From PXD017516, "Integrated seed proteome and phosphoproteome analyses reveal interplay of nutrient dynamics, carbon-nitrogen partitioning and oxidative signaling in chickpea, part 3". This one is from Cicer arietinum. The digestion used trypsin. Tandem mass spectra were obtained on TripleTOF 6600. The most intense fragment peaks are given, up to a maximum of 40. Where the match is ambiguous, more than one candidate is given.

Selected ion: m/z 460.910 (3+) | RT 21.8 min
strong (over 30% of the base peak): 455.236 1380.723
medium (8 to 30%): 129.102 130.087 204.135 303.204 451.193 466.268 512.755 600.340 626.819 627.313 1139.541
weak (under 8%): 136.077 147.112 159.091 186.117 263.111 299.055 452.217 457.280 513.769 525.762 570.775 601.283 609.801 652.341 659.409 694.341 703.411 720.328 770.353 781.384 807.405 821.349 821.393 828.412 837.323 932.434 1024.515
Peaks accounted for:
129.102 y1-H2O+
130.087 y1-NH3+
136.077 imm. Y
147.112 y1+
159.091 imm. W
204.135 y2+
303.204 y3+
455.236 y7++
466.268 y4+
512.755 y8++
600.340 b5+
626.819 y10++
652.341 y5+
781.384 y6+
1024.515 y8+
1139.541 y9+
1380.723 precursor+
Possible peptides:
  KIDDKEWYVGK	confident, 99%
Chemical formula: C64H97N15O19
Calculated monoisotopic mass: 1379.7085 Da
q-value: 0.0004
Protein: Polyadenylate-binding protein (LOC101505043, A0A1S2YIR6)
Location: 282-292
Organism: Cicer arietinum
Order not shown by the fragments: none